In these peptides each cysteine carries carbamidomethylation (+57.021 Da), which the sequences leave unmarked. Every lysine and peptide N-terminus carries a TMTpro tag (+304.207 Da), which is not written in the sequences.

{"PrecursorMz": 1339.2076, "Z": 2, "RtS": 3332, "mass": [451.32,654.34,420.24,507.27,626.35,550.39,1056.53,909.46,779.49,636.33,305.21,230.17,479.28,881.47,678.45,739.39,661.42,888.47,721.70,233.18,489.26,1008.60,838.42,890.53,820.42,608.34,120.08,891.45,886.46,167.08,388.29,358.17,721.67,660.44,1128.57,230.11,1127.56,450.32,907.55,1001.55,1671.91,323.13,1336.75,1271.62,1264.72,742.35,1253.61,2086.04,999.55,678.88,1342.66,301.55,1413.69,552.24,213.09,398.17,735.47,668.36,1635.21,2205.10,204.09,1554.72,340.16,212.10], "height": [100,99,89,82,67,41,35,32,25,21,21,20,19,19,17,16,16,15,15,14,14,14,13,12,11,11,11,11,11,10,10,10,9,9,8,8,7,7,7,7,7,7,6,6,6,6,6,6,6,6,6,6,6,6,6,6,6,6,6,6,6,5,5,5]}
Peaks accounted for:
F immonium 120.08
int(QT-H2O) 212.10
int(QT) 230.11
whole tag 305.21
int(QQT-H2O) 340.16
int(QQT) 358.17
b1 420.24
y1 451.32
a2 479.28
b2-H2O 489.26
b2 507.27
y2 550.39
a3 626.35
b3-H2O 636.33
b3 654.34
y3-H2O 660.44
y3-NH3 661.42
y3 678.45
y4 779.49
b5-H2O 820.42
b5 838.42
a6 881.47
y5-NH3 890.53
b6-H2O 891.45
y5 907.55
b6 909.46
y6 1008.60
b7 1056.53
b8 1127.56
b8 M+1 1128.57
b10-H2O 1253.61
y8 1264.72
b10 1271.62
b11 1342.66
b12 1413.69
ID: DSFPSAFASGAAQQTQTQVK (0.99)
Modifications: only the fixed ones; Elemental formula: C105[13C]14H187N27[15N]4O38; Monoisotopic mass: 2676.4004 Da; Bonds covered: 16 of 19; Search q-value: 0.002; Species: Rattus norvegicus; Precursor neutral mass: 2676.401 Da

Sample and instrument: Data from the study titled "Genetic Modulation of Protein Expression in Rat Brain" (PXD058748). Sampled organism(s): Rattus norvegicus. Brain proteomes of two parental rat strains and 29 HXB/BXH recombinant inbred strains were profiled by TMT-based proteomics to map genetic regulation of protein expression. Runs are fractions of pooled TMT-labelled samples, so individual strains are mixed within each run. The sample: material: whole brain. Proteins were subjected to digestion with trypsin. Acquisition: HCD on Orbitrap Fusion.